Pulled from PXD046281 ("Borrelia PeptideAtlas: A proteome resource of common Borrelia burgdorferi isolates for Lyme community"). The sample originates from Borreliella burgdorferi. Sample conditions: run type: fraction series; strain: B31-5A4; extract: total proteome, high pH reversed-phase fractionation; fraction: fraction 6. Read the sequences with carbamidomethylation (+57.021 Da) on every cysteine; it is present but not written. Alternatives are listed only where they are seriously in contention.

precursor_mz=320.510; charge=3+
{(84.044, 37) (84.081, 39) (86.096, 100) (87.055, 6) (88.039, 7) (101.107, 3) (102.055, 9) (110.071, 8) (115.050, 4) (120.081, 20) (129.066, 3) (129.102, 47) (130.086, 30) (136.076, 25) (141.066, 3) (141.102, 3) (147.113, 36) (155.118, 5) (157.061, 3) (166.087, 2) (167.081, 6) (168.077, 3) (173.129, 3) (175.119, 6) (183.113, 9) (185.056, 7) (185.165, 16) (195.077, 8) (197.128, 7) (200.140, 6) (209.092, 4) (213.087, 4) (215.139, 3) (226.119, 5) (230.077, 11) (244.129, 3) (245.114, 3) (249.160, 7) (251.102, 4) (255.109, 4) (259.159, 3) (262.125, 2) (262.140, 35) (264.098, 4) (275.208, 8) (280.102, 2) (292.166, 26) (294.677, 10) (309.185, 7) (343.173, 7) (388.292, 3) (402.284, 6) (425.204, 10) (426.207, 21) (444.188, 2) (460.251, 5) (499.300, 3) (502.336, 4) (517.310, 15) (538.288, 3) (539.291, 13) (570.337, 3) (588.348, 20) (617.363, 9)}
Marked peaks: 147.113 y1; 275.208 y2; 388.292 y3; 502.336 y4; 617.363 y5; 309.185 y5++; 230.077 b2; 129.102 y1-H2O; 130.086 y1-NH3; 87.055 a1; 84.081 imm. K-NH3; 86.096 imm. L/I; 88.039 imm. D; 101.107 imm. K
Best match: NN[Deamidated]IDNIKK 75%; N[Deamidated]NIDNIKK 20%
Localization is not certain.